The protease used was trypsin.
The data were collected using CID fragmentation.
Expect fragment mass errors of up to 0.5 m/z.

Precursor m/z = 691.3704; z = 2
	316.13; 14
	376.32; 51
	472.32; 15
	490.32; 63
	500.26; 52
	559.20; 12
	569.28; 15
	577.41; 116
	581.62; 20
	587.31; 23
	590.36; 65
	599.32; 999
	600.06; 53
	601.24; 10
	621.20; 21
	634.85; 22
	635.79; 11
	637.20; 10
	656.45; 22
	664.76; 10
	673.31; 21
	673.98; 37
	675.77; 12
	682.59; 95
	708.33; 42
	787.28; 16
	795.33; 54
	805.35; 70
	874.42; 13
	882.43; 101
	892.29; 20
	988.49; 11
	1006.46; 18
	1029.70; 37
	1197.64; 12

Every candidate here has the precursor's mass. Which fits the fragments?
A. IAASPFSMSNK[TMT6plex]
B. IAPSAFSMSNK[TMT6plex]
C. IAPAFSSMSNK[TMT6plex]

Choice C (IAPAFSSMSNK[TMT6plex]). Matches (b and y ions) = 13 for A, 13 for B and 16 for C.

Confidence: confident
Fragment ions:
ion	m/z
y1	376.32
y2	490.32
b5	500.26
b6-H2O	569.28
y3	577.41
b6	587.31
y9-H2O 2+	590.36
y9 2+	599.32
y10 2+	634.85
b7-H2O	656.45
prec-H2O 2+	682.59
y4	708.33
y5	795.33
b8	805.35
b9-H2O	874.42
y6	882.43
b9	892.29
b10	1006.46
y7	1029.70